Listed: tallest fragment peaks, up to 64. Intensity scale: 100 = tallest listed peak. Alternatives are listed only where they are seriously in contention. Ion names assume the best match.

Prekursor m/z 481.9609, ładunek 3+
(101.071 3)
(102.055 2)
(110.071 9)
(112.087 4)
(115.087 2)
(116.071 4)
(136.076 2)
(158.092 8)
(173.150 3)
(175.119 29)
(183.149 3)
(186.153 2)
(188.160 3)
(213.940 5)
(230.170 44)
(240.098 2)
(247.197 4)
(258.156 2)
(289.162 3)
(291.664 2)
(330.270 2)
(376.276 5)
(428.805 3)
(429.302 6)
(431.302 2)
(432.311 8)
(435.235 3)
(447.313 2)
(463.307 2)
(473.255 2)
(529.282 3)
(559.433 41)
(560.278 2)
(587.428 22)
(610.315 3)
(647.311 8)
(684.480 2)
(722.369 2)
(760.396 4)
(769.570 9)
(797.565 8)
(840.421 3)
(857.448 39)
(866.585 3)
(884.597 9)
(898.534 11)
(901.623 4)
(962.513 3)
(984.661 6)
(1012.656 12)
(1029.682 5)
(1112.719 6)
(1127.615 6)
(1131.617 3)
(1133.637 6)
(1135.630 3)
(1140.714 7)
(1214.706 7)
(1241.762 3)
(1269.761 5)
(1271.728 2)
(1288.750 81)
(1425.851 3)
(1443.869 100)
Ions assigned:
175.119,y1 +R
560.278,y4 +QQE
647.311,y5 +S
760.396,y6 +L
857.448,y7 +P
587.428,b1 +(tmt)-K(tmt)
684.480,b2 +P
797.565,b3 +L
884.597,b4 +S
1012.656,b5 +Q
1140.714,b6 +Q
1269.761,b7 +E
158.092,y1-17
840.421,y7-17
866.585,b4-18
559.433,a1
769.570,a3
984.661,a5
1112.719,a6
1241.762,a7
1443.869,p
101.071,Imm-Q
102.055,Imm-E
112.087,Imm-R-17
230.170,whole tag
Leading candidate: (tmt)-K(tmt)PLSQQER, near certain, 99%
Theoretical neutral mass: 1442.8611 Da
Error: -0.2 ppm
Share of listed intensity explained: 63%
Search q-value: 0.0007
Taxon: Homo sapiens

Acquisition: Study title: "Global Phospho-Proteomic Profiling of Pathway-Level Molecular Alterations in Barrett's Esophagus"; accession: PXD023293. The origin of the sample is Homo sapiens. Recorded for this sample: material: esophageal biopsy; multiplexed: Barrett's esophagus, paired adjacent normal and non-Barrett's control biopsies. Protease used: trypsin. These spectra were measured on Q Exactive HF-X. Peaks come from MaxQuant's processed lists, in which most multiply charged fragments are given as 1+.